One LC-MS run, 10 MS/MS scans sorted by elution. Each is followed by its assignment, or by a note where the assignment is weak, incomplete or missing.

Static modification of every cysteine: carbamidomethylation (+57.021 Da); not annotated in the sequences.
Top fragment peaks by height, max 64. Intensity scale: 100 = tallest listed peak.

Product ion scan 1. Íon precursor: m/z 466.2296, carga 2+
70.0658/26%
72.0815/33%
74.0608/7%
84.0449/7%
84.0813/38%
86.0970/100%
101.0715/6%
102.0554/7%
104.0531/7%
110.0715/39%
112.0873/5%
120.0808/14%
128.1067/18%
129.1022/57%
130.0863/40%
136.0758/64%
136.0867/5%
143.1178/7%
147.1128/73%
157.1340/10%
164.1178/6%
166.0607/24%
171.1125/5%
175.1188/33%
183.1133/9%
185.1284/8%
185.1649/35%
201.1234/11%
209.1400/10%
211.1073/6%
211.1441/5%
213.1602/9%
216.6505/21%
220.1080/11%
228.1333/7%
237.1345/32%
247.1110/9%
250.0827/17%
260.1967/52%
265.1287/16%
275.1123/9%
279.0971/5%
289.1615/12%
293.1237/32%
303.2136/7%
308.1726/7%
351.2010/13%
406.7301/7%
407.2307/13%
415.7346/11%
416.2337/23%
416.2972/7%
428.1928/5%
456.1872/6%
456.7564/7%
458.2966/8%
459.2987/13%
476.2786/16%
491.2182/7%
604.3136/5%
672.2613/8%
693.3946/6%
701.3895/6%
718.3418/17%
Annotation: 74.0608: immonium T | 84.0449: immonium E-H2O | 84.0813: immonium K-NH3 | 86.0970: immonium L/I | 102.0554: immonium E | 110.0715: immonium H | 129.1022: y1-H2O | 130.0863: y1-NH3 | 136.0758: immonium Y | 147.1128: y1 | 260.1967: y2 | 265.1287: a2 | 275.1123: b2-H2O | 293.1237: b2 | 428.1928: a3 | 456.1872: b3 | 672.2613: b5
Candidate: (+26)-EHYTDLK [55%]; alternatively another sequence or form [45%]

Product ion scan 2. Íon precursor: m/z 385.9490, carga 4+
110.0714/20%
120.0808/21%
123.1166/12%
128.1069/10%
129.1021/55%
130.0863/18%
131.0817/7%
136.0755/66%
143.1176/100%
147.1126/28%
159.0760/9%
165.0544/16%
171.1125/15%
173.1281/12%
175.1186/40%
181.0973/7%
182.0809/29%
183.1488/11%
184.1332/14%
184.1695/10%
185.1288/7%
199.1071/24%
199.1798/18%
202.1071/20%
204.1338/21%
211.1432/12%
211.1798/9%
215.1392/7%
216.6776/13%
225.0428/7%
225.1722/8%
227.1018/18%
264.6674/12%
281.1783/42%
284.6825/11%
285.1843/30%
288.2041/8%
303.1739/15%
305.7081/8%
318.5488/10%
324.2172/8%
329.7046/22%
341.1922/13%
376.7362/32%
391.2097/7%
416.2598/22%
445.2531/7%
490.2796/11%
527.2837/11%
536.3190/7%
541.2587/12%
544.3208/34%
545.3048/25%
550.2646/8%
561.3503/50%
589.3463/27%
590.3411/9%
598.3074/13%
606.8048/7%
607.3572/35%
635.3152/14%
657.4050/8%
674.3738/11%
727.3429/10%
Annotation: 110.0714: immonium H | 129.1021: y1-H2O | 130.0863: y1-NH3 | 143.1176: a2 | 147.1126: y1 | 171.1125: b2 | 204.1338: y2 | 341.1922: y3 | 541.2587: y9-H2O(2+) | 550.2646: y9(2+) | 598.3074: y5 | 606.8048: y10(2+) | 635.3152: y11(2+) | 727.3429: y6
Candidate: GITGIEDKEAWHGK [99%]
Bond coverage: 9 of 13; Protein's organism: Mus musculus

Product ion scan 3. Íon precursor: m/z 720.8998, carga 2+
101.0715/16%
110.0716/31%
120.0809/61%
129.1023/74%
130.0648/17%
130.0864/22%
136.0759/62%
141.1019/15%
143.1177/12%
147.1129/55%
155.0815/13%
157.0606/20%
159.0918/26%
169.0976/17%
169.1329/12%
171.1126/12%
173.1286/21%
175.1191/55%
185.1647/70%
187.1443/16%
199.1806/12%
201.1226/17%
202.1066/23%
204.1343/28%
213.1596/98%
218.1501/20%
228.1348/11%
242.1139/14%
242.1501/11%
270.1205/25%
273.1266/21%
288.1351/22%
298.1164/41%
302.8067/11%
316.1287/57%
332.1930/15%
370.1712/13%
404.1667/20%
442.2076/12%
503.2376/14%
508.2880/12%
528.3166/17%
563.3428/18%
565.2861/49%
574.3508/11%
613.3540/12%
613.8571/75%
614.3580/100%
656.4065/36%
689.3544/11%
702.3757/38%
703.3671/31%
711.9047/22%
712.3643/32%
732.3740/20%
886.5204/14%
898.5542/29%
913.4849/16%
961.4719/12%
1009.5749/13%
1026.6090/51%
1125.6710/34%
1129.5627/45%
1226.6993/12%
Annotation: 101.0715: immonium Q | 129.1023: y1-H2O | 130.0864: y1-NH3 | 147.1129: y1 | 159.0918: immonium W | 201.1226: y2-NH3 | 218.1501: y2 | 288.1351: a2 | 298.1164: b2-H2O | 316.1287: b2 | 332.1930: y3 | 528.3166: y5 | 563.3428: y10(2+) | 711.9047: prec-H2O(2+) | 898.5542: y8 | 913.4849: b7 | 1009.5749: y9-NH3 | 1026.6090: y9 | 1125.6710: y10
Candidate: (ac)-SWVQTLRPVNAK [90%]
Bond coverage: 7 of 11; Protein's organism: Mus musculus

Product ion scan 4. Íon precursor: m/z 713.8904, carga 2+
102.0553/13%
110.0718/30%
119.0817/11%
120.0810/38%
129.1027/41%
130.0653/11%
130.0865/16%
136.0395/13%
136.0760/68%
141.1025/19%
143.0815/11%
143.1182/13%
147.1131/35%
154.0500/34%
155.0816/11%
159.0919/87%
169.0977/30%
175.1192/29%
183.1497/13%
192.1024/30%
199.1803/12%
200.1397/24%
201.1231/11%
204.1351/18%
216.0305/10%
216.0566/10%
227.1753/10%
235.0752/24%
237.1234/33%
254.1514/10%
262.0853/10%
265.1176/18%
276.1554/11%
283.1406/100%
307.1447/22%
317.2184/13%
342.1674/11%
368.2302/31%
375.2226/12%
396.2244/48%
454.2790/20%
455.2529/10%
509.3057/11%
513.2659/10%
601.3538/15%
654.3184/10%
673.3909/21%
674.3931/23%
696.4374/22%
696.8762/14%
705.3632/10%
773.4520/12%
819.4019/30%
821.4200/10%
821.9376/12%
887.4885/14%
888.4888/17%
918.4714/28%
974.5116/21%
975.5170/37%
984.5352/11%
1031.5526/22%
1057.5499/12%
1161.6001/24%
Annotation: 102.0553: immonium E | 129.1027: y1-H2O | 130.0865: y1-NH3 | 141.1025: a2 | 147.1131: y1 | 169.0977: b2 | 283.1406: b3 | 307.1447: y2 | 368.2302: a4 | 396.2244: b4 | 509.3057: b5 | 819.4019: y7 | 918.4714: y8 | 1031.5526: y9
Candidate: (+26)-AANILVGENLVCK [90%]
Bond coverage: 7 of 12; Protein's organism: Mus musculus

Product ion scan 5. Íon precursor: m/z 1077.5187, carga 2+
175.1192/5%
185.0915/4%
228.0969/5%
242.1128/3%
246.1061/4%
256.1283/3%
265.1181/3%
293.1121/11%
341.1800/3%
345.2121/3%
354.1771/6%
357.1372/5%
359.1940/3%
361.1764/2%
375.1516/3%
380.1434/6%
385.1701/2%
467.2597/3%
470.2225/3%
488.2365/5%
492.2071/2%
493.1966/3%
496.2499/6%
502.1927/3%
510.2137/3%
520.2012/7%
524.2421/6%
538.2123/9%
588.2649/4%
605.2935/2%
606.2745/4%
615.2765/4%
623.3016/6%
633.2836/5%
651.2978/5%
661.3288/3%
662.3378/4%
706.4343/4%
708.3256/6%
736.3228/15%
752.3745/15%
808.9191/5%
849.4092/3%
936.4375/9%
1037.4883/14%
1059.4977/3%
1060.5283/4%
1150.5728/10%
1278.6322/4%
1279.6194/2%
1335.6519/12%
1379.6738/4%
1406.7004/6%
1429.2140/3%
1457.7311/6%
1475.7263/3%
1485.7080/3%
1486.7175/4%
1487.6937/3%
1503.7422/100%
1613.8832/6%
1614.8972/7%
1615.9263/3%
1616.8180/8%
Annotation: 175.1192: y1 | 228.0969: int(SSA-H2O) | 246.1061: int(SSA) | 265.1181: a2 | 293.1121: b2 | 354.1771: int(PAGQ) | 359.1940: int(SSAL) | 361.1764: y3 | 375.1516: int(ESSA) | 380.1434: b3 | 467.2597: int(PAGQL) | 520.2012: b5-H2O | 524.2421: y4 | 538.2123: b5 | 623.3016: a6 | 633.2836: b6-H2O | 651.2978: b6 | 736.3228: y6 | 752.3745: y14(2+) | 808.9191: y15(2+) | 849.4092: y7 | 936.4375: y8 | 1037.4883: y9 | 1150.5728: y10 | 1278.6322: y11 | 1335.6519: y12 | 1406.7004: y13 | 1486.7175: y14-NH3 | 1503.7422: y14 | 1616.8180: y15
Candidate: YESSALPAGQLTSLPDYAS(fo)R [85%]; alternatively another sequence or form [15%]
Bond coverage: 15 of 19; Protein's organism: Mus musculus

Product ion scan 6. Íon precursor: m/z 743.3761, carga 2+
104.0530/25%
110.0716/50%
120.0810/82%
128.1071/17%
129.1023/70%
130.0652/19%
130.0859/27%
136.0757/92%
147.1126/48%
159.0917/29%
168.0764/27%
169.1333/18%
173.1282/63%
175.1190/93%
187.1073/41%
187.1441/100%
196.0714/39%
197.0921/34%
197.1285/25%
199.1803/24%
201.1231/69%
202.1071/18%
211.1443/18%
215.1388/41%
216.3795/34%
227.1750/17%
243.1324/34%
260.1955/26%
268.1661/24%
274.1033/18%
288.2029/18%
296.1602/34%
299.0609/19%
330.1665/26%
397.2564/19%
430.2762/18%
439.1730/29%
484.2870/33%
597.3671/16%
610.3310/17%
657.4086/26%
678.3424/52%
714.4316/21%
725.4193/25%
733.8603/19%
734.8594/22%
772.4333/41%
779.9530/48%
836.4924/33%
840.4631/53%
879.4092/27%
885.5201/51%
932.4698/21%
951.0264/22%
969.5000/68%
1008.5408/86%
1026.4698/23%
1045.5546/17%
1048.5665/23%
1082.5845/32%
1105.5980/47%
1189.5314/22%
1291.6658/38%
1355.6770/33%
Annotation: 104.0530: immonium M | 110.0716: immonium H | 129.1023: y1-H2O | 130.0859: y1-NH3 | 147.1126: y1 | 260.1955: y2 | 397.2564: y3 | 484.2870: y4 | 597.3671: y5 | 725.4193: y6 | 734.8594: prec-NH3(2+) | 840.4631: y7 | 969.5000: y8 | 1082.5845: y9
Candidate: MNGTLEDQLSHLK [90%]
Bond coverage: 9 of 12; Protein's organism: Mus musculus

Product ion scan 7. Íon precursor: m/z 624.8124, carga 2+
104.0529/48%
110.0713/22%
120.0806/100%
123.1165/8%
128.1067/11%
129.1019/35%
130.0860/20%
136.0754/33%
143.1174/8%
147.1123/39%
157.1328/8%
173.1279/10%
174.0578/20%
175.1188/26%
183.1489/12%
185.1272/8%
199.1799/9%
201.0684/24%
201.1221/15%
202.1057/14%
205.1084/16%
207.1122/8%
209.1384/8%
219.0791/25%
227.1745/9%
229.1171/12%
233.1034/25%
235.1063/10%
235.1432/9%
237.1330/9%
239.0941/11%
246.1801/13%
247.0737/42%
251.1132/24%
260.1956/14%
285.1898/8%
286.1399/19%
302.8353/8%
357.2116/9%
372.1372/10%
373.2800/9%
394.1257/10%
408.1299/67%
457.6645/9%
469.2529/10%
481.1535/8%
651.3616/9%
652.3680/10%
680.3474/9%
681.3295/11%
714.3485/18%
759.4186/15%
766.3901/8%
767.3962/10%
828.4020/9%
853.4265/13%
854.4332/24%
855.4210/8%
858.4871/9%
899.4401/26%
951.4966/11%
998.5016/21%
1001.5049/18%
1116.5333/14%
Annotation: 110.0713: immonium H | 120.0806: immonium F | 175.1188: y1 | 233.1034: b2-H2O | 251.1132: b2 | 469.2529: y3 | 681.3295: y5 | 828.4020: y6 | 899.4401: y7 | 998.5016: y8
Candidate: (ac)-AHVAFPDFFR [65%]; alternatively another sequence or form [35%]

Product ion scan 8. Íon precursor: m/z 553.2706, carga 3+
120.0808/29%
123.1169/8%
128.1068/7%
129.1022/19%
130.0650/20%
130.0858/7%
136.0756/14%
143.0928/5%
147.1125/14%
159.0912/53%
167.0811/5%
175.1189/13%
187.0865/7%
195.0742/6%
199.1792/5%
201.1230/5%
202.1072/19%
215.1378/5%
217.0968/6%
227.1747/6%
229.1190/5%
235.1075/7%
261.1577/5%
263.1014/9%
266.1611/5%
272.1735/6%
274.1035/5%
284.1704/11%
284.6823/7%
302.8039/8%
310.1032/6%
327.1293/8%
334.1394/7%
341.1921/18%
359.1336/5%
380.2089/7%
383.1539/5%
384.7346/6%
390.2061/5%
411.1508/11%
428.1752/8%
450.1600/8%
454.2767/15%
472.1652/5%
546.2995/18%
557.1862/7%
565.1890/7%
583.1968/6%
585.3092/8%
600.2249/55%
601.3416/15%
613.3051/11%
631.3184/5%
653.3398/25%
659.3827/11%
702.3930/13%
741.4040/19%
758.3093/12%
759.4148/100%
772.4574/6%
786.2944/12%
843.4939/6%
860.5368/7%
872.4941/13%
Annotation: 120.0808: immonium F | 129.1022: y1-H2O | 130.0858: y1-NH3 | 147.1125: y1 | 159.0912: immonium W | 195.0742: b2-NH3 | 261.1577: int(FL) | 266.1611: y2-H2O | 274.1035: int(GDT) | 284.1704: y2 | 310.1032: b3-NH3 | 327.1293: b3 | 341.1921: y3 | 359.1336: int(GDW) | 380.2089: y7(2+) | 411.1508: b4-NH3 | 428.1752: b4 | 454.2767: y4 | 583.1968: b6-NH3 | 600.2249: b6 | 601.3416: y5 | 702.3930: y6 | 741.4040: y7-H2O | 758.3093: a7 | 759.4148: y7 | 786.2944: b7 | 872.4941: y8
Candidate: (+26)-QGDTGDWIGTFLGHK [85%]; alternatively another sequence or form [15%]
Bond coverage: 11 of 14; Protein's organism: Mus musculus

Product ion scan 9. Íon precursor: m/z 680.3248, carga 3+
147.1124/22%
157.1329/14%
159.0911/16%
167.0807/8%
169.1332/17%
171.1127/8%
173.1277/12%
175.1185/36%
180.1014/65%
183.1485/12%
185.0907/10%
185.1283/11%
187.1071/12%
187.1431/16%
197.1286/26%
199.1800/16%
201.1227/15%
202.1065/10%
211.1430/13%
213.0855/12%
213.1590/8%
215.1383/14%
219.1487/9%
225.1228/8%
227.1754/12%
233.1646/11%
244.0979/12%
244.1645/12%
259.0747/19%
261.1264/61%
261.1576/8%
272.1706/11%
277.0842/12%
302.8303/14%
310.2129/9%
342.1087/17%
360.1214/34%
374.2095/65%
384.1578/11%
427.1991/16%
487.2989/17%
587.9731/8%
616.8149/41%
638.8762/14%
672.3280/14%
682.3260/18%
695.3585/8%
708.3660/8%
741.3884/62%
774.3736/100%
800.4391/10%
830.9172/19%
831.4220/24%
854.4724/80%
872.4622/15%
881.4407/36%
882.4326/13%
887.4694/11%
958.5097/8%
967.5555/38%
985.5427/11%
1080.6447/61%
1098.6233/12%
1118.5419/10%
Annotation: 159.0911: immonium W | 175.1185: y1 | 213.0855: b2-CH4SO | 259.0747: b2-H2O | 272.1706: y2 | 277.0842: b2 | 360.1214: b3-H2O | 616.8149: y10(2+) | 672.3280: y11-H2O(2+) | 774.3736: y12(2+) | 830.9172: y13(2+) | 831.4220: y13(2+) M+1 | 881.4407: y14(2+)
Candidate: EM(ox)TLWESLGETWMRPR at M+1 [90%]
Bond coverage: 6 of 15; Protein's organism: Mus musculus

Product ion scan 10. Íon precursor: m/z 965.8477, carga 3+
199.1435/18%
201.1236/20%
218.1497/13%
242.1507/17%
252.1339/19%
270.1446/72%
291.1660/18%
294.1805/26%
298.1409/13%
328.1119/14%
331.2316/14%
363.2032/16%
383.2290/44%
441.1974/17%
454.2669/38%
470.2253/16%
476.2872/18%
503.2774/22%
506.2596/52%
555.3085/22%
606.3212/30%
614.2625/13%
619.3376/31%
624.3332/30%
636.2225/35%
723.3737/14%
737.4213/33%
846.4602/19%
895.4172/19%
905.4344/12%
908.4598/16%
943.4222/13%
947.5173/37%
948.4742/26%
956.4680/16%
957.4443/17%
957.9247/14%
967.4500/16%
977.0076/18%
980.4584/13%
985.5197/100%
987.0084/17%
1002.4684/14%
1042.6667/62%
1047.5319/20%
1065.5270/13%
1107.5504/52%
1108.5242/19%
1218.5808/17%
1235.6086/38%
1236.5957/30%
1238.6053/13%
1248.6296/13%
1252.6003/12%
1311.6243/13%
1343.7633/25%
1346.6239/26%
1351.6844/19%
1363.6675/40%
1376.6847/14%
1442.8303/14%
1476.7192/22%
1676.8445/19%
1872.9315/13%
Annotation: 201.1236: int(SI) | 242.1507: a2 | 252.1339: b2-H2O | 270.1446: b2 | 291.1660: y3 | 294.1805: int(PPV) | 383.2290: b3 | 454.2669: b4 | 506.2596: y5 | 555.3085: b5 | 619.3376: y6 | 624.3332: b6-H2O | 737.4213: b7-H2O | 846.4602: y8 | 947.5173: y9 | 977.0076: y18-NH3(2+) | 985.5197: y18(2+) | 1107.5504: y10 | 1218.5808: y11-NH3 | 1235.6086: y11 | 1248.6296: y24-NH3(2+) | 1346.6239: y12-NH3 | 1363.6675: y12 | 1476.7192: y13 | 1676.8445: y15
Candidate: (ac)-VQLATSIGNPPVSLLQQCTNILSQGSK [90%]
Bond coverage: 15 of 26; Protein's organism: Mus musculus

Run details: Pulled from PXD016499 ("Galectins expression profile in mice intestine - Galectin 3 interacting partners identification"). Origin (species): Mus musculus. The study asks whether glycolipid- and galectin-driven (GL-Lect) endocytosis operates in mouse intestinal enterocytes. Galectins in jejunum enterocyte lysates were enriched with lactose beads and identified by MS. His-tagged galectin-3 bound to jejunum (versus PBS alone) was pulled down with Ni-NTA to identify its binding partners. Sample details: strain: C57BL/6; material: jejunum enterocytes. Digestion protease: trypsin. MS/MS fragmentation: HCD.